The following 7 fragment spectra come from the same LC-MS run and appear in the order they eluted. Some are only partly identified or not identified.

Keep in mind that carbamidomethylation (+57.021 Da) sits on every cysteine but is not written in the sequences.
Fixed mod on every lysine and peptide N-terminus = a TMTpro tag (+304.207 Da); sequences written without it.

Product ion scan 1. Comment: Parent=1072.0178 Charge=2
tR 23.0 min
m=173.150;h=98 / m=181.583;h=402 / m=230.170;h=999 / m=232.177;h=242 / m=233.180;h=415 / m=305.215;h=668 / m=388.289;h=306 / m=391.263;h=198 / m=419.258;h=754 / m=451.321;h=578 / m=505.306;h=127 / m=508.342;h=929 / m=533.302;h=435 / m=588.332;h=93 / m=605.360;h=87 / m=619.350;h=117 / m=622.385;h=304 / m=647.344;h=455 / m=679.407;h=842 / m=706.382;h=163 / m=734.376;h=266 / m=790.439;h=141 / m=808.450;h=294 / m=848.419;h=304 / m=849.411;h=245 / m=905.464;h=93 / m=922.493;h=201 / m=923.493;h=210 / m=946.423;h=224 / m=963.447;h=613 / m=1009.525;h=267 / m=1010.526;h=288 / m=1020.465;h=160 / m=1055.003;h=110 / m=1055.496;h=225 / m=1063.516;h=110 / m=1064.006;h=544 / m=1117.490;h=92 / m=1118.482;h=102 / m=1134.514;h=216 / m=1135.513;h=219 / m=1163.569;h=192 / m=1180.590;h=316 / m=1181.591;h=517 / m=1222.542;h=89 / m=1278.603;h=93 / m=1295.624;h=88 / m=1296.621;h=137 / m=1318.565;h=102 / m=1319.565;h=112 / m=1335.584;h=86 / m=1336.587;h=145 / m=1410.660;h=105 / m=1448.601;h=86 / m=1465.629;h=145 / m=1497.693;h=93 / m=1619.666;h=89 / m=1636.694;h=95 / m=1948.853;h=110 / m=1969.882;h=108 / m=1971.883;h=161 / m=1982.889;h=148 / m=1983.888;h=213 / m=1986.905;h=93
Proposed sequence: NNNSNN(deam)GNSNEGNGK
Est. probability: 0.99
Share of listed intensity explained: 62%
Bonds covered: 14 of 14
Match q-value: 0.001
Protein's organism: Plasmodium falciparum
Peak identities:
ion	m/z
intact tag	305.215
a1	391.263
b1	419.258
y1	451.321
a2	505.306
y2	508.342
b2	533.302
y3-NH3	605.360
a3	619.350
y3	622.385
b3	647.344
y4	679.407
a4	706.382
b4	734.376
y5-H2O	790.439
y5	808.450
b5	848.419
y6-NH3	905.464
y6	922.493
y6 13C	923.493
b6-NH3	946.423
b6	963.447
y7	1009.525
y7 13C	1010.526
b7	1020.465
b8-NH3	1117.490
b8	1134.514
b8 13C	1135.513
y9-NH3	1163.569
y9	1180.590
y10	1295.624
y10 13C	1296.621
b10-NH3	1318.565
b10-NH3 13C	1319.565
b10	1335.584

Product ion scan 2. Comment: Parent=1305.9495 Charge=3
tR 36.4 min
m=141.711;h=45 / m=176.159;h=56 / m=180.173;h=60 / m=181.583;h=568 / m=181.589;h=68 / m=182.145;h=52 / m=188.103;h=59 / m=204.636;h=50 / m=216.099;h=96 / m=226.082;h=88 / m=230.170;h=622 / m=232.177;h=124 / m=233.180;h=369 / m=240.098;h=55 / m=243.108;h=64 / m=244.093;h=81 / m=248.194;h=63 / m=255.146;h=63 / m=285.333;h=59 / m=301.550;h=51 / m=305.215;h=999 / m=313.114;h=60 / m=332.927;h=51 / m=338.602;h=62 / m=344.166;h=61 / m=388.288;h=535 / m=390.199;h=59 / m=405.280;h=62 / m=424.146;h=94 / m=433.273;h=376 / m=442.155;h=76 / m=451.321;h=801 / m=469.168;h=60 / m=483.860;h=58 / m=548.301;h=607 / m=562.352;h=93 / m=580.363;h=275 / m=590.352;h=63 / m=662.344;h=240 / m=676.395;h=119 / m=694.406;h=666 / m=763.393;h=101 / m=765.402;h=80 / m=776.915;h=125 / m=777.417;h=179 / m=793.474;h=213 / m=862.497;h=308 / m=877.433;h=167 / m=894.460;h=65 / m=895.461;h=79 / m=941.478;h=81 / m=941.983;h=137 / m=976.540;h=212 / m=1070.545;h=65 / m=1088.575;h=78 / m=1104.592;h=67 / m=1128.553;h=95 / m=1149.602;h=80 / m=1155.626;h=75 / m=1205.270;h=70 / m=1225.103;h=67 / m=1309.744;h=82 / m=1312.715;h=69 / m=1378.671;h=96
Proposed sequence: QDNTNKQDNTNEQDNTNEQNS(ph)VNEK via the M+2 peak
Est. probability: 0.99
Share of listed intensity explained: 58%
Bonds covered: 12 of 24
Protein's organism: Plasmodium falciparum
Peak identities:
ion	m/z
internal NT-CO	188.103
internal NT	216.099
internal QN	243.108
internal QD	244.093
intact tag	305.215
a1	405.280
b1	433.273
y1	451.321
b2	548.301
y2-H2O	562.352
y2	580.363
b3	662.344
y3-H2O	676.395
y3	694.406
b4	763.393
b8(2+)	776.915
b8(2+) 13C	777.417
y4	793.474
y5-H3PO4	862.497
b5	877.433
b11(2+)	941.478
b11(2+) 13C	941.983
y6-H3PO4	976.540
y7-H3PO4	1104.592
b6	1309.744

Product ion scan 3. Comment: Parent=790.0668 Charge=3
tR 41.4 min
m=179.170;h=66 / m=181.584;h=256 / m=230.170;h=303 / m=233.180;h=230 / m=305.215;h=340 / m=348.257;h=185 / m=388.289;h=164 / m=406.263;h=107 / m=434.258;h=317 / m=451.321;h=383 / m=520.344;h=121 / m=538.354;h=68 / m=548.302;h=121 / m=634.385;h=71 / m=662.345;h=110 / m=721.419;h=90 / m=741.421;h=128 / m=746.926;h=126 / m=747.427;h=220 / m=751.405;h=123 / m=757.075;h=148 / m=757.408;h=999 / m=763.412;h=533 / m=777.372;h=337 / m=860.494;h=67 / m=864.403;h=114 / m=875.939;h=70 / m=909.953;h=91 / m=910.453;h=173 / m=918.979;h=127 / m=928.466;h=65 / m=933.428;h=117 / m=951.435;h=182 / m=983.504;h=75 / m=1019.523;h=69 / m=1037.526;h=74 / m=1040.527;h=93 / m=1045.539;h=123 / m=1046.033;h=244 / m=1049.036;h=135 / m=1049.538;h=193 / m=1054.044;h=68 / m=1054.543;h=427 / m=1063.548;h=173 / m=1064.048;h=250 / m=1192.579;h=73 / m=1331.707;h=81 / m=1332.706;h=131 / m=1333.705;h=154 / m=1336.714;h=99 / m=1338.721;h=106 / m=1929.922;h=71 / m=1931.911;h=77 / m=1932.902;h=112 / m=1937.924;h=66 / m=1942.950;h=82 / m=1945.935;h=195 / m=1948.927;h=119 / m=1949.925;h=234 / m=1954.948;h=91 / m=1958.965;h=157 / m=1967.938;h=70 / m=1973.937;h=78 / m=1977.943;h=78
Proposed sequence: ENNDSSIQSIRSNS(ph)K via the M+1 peak
Est. probability: 0.60
Other possibilities: ENNDSSIQSIRS(ph)NSK via the M+1 peak (prob. 0.35)
Protein's organism: Plasmodium falciparum
Peak identities, assuming the first:
ion	m/z
intact tag	305.215
a1	406.263
b1	434.258
y1	451.321
y2-H3PO4	520.344
b2	548.302
y3-H3PO4	634.385
b3	662.345
y4-H3PO4	721.419
y11-H3PO4(2+)	746.926
y11-H3PO4(2+) 13C	747.427
p-H3PO4(3+)	757.075
p-H3PO4(3+) 13C	757.408
b4	777.372
b5	864.403
b14-H3PO4(2+)	909.953
y13(2+)	910.453
b6-H2O	933.428
b6	951.435
b8	1192.579

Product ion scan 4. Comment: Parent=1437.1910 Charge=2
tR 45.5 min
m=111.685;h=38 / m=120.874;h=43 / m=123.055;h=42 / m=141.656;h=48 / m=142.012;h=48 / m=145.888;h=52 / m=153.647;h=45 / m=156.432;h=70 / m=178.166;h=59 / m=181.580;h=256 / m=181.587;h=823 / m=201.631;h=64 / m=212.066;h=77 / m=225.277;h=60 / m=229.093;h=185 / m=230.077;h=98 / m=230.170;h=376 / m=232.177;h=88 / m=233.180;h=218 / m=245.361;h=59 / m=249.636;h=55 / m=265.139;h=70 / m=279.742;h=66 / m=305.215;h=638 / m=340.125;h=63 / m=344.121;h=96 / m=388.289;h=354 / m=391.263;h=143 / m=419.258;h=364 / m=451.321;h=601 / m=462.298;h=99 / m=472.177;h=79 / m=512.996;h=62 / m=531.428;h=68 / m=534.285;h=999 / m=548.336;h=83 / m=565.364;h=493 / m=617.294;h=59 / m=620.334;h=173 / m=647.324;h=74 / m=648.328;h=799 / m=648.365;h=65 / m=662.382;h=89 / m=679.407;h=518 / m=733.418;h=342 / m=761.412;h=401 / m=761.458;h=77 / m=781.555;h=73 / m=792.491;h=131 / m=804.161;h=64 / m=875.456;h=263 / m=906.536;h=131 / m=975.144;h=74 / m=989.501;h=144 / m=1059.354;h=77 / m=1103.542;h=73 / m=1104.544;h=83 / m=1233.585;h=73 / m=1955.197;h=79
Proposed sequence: NDNINNNENNNYDNNINNK via the M+1 peak
Est. probability: 0.90
Share of listed intensity explained: 63%
Bonds covered: 12 of 18
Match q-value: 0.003
Protein's organism: Plasmodium falciparum
Peak identities:
ion	m/z
internal NN	229.093
internal DN	230.077
intact tag	305.215
internal DNN	344.121
a1	391.263
b1	419.258
y1	451.321
internal NNNE	472.177
b2	534.285
y2-NH3	548.336
y2	565.364
a3	620.334
b3	648.328
y3-NH3	662.382
y3	679.407
a4	733.418
b4	761.412
y4	792.491
b5	875.456
y5	906.536
b6	989.501
b7	1103.542
b7 13C	1104.544

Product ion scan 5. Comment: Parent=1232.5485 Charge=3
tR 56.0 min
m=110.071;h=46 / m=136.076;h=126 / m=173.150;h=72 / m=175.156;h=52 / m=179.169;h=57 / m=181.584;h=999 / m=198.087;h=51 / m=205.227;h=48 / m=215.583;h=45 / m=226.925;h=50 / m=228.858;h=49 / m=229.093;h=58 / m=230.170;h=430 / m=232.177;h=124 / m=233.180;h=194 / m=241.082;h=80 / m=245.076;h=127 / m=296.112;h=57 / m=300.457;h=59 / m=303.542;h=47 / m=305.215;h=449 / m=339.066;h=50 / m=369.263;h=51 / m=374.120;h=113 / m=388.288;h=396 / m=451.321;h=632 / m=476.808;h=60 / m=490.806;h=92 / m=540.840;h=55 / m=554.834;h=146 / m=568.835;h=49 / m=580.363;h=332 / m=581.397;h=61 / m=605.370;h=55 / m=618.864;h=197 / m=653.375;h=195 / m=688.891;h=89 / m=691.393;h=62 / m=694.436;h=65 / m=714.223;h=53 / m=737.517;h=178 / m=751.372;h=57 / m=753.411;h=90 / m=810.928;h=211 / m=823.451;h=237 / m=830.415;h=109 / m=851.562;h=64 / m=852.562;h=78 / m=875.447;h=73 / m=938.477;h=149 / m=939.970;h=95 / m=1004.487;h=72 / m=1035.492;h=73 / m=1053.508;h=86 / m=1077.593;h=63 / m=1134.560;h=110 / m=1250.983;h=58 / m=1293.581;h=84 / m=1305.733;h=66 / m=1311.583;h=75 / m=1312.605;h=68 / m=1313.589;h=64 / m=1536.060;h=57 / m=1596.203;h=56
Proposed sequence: KNEQQS(ph)AEDEEEYDEEDDNEEK via the M+1 peak
Est. probability: 0.99
Share of listed intensity explained: 51%
Bonds covered: 11 of 21
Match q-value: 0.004
Protein's organism: Plasmodium falciparum
Peak identities:
ion	m/z
imm Y	136.076
internal ED	245.076
intact tag	305.215
b1(2+)	369.263
internal EDE	374.120
y1	451.321
b3(2+)	490.806
b4(2+)	554.834
y2	580.363
b5(2+)	618.864
b6-H3PO4(2+)	653.375
b7-H3PO4(2+)	688.891
y3-H2O	691.393
b1	737.517
b8-H3PO4(2+)	753.411
b9-H3PO4(2+)	810.928
y4	823.451
b2	851.562
b2 13C	852.562
b10-H3PO4(2+)	875.447
y5	938.477
b11-H3PO4(2+)	939.970
b12-H3PO4(2+)	1004.487
y6-H2O	1035.492
y6	1053.508
y8-H2O	1293.581
b6-H3PO4	1305.733
y8	1311.583

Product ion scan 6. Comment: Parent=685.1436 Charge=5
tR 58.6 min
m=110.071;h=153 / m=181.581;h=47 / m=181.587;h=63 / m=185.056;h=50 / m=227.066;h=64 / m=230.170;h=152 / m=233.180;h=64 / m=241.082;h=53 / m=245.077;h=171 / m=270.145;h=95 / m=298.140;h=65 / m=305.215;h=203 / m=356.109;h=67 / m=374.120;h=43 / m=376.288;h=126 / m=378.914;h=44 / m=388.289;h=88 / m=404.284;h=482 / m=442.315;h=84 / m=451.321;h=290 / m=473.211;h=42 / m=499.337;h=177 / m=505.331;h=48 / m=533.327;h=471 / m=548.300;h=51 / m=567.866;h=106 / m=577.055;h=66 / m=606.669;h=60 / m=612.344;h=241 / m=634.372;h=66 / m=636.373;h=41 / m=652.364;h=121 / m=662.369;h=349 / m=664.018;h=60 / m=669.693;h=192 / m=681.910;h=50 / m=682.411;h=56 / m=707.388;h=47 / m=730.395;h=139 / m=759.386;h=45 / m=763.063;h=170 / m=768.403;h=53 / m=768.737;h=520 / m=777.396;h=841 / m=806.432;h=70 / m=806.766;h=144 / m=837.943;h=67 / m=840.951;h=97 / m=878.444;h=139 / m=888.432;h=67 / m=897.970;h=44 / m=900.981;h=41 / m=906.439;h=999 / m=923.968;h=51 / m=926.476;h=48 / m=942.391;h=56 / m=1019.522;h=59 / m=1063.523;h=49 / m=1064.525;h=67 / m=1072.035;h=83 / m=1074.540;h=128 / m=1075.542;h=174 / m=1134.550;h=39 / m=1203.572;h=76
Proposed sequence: VEEDEIDS(ph)IGDSRNDNNHNKK via the M+1 peak
Est. probability: 0.65
Other possibilities: VEEDEIDSIGDS(ph)RNDNNHNKK via the M+1 peak (prob. 0.30)
Protein's organism: Plasmodium falciparum
Peak identities, assuming the first:
ion	m/z
imm H	110.071
internal ED-H2O	227.066
internal ED	245.077
intact tag	305.215
internal EED-H2O	356.109
internal EED	374.120
a1	376.288
y4(3+)	378.914
b1	404.284
y2(2+)	442.315
y1	451.321
internal DSRN	473.211
y3(2+)	499.337
a2	505.331
b2	533.327
y4(2+)	567.866
y10(3+)	612.344
a3	634.372
b3	662.369
y12(3+)	669.693
y6(2+)	681.910
y6(2+) 13C	682.411
y13(3+)	707.388
b4-H2O	759.386
b4	777.396
a5	878.444
b5-H2O	888.432
b5	906.439
b6	1019.522
b7	1134.550
b8-H3PO4	1203.572

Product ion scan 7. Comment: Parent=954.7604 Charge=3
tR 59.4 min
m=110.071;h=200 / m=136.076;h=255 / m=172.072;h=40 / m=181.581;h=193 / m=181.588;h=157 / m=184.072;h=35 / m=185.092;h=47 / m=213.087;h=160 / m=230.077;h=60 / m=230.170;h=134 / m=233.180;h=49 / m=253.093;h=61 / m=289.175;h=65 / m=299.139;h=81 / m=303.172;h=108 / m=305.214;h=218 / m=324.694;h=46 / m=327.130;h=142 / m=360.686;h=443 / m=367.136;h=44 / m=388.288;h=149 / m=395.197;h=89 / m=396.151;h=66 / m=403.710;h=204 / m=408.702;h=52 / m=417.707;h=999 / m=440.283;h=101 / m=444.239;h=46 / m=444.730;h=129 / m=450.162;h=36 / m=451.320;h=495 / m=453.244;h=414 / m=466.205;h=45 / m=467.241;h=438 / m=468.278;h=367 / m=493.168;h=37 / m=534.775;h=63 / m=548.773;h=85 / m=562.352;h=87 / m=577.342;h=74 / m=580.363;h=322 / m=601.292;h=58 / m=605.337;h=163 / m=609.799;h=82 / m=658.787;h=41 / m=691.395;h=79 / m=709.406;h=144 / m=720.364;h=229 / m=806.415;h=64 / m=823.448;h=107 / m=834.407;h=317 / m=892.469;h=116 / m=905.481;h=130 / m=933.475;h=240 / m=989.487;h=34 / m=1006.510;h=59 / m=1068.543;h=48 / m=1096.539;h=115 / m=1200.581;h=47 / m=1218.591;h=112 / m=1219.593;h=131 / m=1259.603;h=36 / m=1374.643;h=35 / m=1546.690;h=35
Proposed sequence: YHDNVYYNGDPDNS(ph)NEEK via the M+1 peak
Est. probability: 0.65
Other possibilities: YHDNVYYN(deam)GDPDNS(ph)NEEK (prob. 0.35)
Protein's organism: Plasmodium falciparum
Peak identities, assuming the first:
ion	m/z
imm H	110.071
imm Y	136.076
internal NG	172.072
internal DP-CO	185.092
internal DP	213.087
internal DN	230.077
internal HD	253.093
b2(2+)	303.172
intact tag	305.214
internal PDN	327.130
b3(2+)	360.686
internal HDN	367.136
b4-H2O(2+)	408.702
b4(2+)	417.707
a1	440.283
internal YNGD	450.162
y1	451.320
internal HDNV	466.205
b5(2+)	467.241
b1	468.278
b6(2+)	548.773
y2-H2O	562.352
a2	577.342
y2	580.363
b2	605.337
y8-H3PO4(2+)	609.799
y8(2+)	658.787
y3-H2O	691.395
y3	709.406
b3	720.364
y4-NH3	806.415
y4	823.448
b4	834.407
y5-H3PO4	892.469
a5	905.481
b5	933.475
y6-H3PO4	1006.510
a6	1068.543
b6	1096.539
y8-H3PO4	1218.591
y8-H3PO4 13C	1219.593
b7	1259.603

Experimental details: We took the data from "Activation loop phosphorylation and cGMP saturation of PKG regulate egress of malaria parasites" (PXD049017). Organism: Plasmodium falciparum 3D7. Recorded for this sample: strain: 3D7; material: schizonts; treatment: compound 2 for 2 h then washout for 15 min; extract: phosphopeptides (SMOAC TiO2 and Fe-NTA), high pH reversed-phase fraction; tmt mix: PKG-GFP control, pkg T695A and pkg T695E lines (rapamycin treated), 3 biological x 2 technical replicates; fraction: 4. Protein cleavage by trypsin. The fragmentation method was HCD, and the measurements were made on Orbitrap Eclipse.